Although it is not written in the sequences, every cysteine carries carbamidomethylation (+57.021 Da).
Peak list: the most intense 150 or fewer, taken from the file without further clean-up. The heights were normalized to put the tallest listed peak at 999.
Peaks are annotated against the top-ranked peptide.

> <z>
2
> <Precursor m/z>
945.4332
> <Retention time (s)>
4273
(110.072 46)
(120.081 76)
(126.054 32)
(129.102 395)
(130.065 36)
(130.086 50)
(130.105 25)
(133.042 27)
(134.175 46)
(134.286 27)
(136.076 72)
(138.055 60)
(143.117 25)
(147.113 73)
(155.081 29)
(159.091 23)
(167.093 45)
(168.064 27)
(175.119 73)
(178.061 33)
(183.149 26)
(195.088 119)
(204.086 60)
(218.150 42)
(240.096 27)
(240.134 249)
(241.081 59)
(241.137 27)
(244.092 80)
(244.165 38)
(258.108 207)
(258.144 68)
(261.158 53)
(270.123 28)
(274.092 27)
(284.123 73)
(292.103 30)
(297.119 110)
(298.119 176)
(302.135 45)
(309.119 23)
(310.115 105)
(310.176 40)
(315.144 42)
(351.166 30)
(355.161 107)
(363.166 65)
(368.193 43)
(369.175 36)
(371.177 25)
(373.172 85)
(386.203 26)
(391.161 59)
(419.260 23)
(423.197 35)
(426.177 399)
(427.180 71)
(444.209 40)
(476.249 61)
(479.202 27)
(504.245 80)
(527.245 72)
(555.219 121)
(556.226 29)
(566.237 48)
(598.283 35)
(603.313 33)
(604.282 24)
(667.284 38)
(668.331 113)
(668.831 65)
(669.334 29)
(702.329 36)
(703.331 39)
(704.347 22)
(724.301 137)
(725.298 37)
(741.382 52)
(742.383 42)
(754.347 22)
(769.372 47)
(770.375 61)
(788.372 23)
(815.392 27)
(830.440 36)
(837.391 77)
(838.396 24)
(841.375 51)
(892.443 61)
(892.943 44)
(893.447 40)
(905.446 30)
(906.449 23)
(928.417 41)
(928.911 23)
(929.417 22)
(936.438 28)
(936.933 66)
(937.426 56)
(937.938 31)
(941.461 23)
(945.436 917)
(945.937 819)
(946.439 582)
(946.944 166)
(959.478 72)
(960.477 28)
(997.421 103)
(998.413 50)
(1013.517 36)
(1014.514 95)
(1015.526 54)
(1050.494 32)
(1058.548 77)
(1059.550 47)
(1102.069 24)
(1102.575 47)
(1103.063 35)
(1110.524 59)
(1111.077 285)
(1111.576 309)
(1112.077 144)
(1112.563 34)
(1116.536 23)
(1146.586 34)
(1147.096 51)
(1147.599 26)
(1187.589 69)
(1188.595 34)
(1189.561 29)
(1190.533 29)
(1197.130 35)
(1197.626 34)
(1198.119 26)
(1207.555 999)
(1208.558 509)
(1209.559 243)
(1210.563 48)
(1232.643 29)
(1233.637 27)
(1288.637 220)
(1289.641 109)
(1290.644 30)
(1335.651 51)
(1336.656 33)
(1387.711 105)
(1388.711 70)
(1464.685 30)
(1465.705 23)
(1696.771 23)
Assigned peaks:
* 175.119 = y(1) +R
* 479.202 = y(4) +GSC
* 566.237 = y(5) +S
* 667.284 = y(6) +T
* 724.301 = y(7) +G
* 837.391 = y(8) +L
* 997.421 = y(9) +C
* 1207.555 = y(11) +PL
* 604.282 = y(11)++
* 1335.651 = y(12) +K
* 668.331 = y(12)++
* 1464.685 = y(13) +E
* 298.119 = b(2) +(pyro)-QW
* 426.177 = b(3) +Q
* 555.219 = b(4) +E
* 527.245 = b(8)++
* 1190.533 = y(11)-NH3
* 788.372 = y(14)-NH3++
* 270.123 = a(2)
* 936.438 = p-H2O++
* 945.436 = p++
* 368.193 = QEK-H2O internal
* 371.177 = PLC internal
* 386.203 = QEK internal
* 133.042 = imm(C(cam))
* 159.091 = imm(W)
* 427.180 = b(3) iso1
* 556.226 = b(4) iso1
* 668.831 = y(12)++ iso1
* 669.334 = y(12)++ iso2
* 838.396 = y(8) iso1
* 945.937 = p++ iso1
* 946.439 = p++ iso2
* 946.944 = p++ iso3
* 1208.558 = y(11) iso1
* 1209.559 = y(11) iso2
* 1210.563 = y(11) iso3
* 1336.656 = y(12) iso1
Proposed peptide: (pyro)-QWQEKPLCLGTSGSCR
Reliability: almost certain
Lower-ranked matches: -
Modifications: cyclisation to pyroglutamate on the N-terminus
Chemical formula: C79H124N24O26S2
Mass error: -2.2 ppm
Matched intensity: 48%
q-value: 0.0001
Protein: Hedgehog-interacting protein (HHIP, Q96QV1)
Protein's organism: Homo sapiens

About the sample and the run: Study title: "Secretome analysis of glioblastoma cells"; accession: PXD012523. This sample is of Homo sapiens origin. The sample: strain: LN308 glioblastoma cell line; material: conditioned medium (secretome); medium: serum-free DMEM; extract: ethanol-precipitated proteins, tryptic digest. Digested with trypsin. Which instrument and fragmentation? Q Exactive and HCD.